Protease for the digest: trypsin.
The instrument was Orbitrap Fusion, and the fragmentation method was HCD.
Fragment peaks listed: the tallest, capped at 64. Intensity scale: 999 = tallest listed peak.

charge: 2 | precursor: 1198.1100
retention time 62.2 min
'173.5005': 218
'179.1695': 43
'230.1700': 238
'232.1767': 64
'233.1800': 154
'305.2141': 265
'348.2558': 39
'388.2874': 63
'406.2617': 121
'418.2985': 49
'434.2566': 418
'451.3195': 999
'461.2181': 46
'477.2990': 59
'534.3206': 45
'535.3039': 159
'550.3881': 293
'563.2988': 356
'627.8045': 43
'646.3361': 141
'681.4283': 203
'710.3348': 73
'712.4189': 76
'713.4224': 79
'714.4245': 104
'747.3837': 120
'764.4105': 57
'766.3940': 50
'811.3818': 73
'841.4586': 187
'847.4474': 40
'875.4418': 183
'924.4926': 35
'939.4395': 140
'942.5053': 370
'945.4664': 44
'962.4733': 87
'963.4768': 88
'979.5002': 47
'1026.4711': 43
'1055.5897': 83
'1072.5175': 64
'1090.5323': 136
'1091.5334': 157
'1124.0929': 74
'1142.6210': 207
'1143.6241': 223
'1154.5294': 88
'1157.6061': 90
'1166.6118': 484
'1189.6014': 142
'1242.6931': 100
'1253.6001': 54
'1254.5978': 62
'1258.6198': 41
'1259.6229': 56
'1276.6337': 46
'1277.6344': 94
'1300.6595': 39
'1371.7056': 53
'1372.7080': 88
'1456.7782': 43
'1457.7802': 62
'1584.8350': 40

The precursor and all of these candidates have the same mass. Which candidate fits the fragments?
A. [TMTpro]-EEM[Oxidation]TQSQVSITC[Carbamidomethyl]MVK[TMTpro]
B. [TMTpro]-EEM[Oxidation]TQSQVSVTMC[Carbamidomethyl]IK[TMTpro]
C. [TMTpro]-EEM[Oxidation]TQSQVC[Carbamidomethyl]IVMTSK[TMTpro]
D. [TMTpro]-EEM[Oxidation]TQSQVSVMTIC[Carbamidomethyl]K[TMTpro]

Chosen: A ([TMTpro]-EEM[Oxidation]TQSQVSITC[Carbamidomethyl]MVK[TMTpro]).

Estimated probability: 0.99
Fragment matches: {"whole tag": 305.21, "a1": 406.26, "b1": 434.26, "y1": 451.32, "a2": 535.30, "y2": 550.39, "b2": 563.30, "b3-CH4SO": 646.34, "y3": 681.43, "b3": 710.33, "b4-CH4SO": 747.38, "b4": 811.38, "y4": 841.46, "b5-CH4SO": 875.44, "y5-H2O": 924.49, "b5": 939.44, "y5": 942.51, "b6-CH4SO": 962.47, "b6-CH4SO iso1": 963.48, "b6": 1026.47, "y6": 1055.59, "b7-CH4SO": 1090.53, "b7-CH4SO iso1": 1091.53, "y7": 1142.62, "y7 iso1": 1143.62, "b7": 1154.53, "prec-NH3++": 1189.60, "b8": 1253.60, "b8 iso1": 1254.60, "b9-CH4SO": 1276.63, "y10": 1456.78, "y10 iso1": 1457.78, "y11": 1584.84}